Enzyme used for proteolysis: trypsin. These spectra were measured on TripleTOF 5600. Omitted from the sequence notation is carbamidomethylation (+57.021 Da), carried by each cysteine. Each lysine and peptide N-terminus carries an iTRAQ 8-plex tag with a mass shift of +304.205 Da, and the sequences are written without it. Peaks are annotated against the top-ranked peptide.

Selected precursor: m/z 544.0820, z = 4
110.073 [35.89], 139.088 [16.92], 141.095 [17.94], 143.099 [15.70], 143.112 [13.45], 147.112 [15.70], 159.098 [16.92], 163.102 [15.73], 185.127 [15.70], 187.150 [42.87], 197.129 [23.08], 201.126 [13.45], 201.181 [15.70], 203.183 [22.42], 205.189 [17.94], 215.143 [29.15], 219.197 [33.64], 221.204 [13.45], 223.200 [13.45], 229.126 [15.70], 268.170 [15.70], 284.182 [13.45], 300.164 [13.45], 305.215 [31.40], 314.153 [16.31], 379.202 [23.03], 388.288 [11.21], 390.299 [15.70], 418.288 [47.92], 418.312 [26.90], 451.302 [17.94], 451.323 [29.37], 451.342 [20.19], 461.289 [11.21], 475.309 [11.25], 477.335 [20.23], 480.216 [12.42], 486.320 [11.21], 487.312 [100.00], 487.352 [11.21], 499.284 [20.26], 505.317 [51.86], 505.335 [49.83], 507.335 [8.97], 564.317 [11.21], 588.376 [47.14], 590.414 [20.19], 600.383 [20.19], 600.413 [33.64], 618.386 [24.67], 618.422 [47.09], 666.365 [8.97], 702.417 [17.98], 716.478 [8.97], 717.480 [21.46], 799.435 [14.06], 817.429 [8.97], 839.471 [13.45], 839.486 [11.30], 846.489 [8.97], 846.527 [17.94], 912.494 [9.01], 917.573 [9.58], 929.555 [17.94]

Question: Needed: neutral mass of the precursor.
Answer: It comes to 2172.299 Da, via (m/z − 1.00728) × 4.

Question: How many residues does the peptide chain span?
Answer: It has 14 residues.

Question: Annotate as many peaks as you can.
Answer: y1+ +K = 451.323, y2+ +H = 588.376, y3+ +N = 702.417, y5+ +LN = 929.555, b2+ +IS = 505.335, b3+ +I = 618.422, b4+ +V = 717.480, b5+ +E = 846.527, b6+ +A = 917.573, y4-NH3+ = 799.435, b2-H2O+ = 487.312, b3-H2O+ = 600.413, a1+ = 390.299, a2+ = 477.335, a3+ = 590.414, immonium H = 110.073, intact tag = 305.215

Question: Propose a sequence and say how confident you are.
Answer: ISIVEALTLLNNHK, confident

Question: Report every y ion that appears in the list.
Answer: y1, y2, y3 and y5.

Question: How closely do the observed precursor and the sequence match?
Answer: That is an error of -4.7 ppm, since the calculated m/z is 544.0846.

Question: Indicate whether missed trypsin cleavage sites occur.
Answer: Count: 0.